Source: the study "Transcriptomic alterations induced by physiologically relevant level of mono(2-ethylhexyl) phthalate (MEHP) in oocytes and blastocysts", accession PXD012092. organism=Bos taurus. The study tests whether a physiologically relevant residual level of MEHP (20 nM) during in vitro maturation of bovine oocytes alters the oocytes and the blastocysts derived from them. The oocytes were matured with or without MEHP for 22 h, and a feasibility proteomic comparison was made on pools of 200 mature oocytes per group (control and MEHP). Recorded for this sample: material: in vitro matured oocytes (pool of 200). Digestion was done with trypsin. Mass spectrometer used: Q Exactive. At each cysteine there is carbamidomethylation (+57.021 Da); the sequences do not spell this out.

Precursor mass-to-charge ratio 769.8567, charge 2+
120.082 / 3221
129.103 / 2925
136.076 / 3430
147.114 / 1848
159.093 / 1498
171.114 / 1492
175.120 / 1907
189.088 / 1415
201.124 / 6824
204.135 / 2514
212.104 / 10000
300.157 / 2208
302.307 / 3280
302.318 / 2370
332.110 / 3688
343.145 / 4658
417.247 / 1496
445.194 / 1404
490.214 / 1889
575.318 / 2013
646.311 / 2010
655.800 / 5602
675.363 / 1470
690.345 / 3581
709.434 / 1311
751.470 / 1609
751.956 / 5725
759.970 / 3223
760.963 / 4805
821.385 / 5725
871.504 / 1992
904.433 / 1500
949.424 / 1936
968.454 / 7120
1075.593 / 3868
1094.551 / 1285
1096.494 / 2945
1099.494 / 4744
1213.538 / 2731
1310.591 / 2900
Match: DIPNMFMDSAGGVGK
Est. probability: 99%
Mods: none
Molecular formula: C65H103N17O22S2
Calculated monoisotopic mass: 1537.6905 Da
Bond coverage: 10 of 14
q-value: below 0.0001
Source protein: Erlin-2 (ERLIN2, Q1RMU4)
Position in protein: 300-314
Measured neutral mass: 1537.699 Da
Residues whose order the peaks leave open: D1-I2, S9-A10, G11-V13
Marked peaks:
147.114 → y1 +K
204.135 → y2 +G
417.247 → y5 +GGV
575.318 → y7 +SA
690.345 → y8 +D
821.385 → y9 +M
968.454 → y10 +F
1099.494 → y11 +M
1213.538 → y12 +N
1310.591 → y13 +P
655.800 → y13^2
129.103 → y1-H2O
201.124 → a2
343.145 → PNM internal
490.214 → PNMF internal
120.082 → F immonium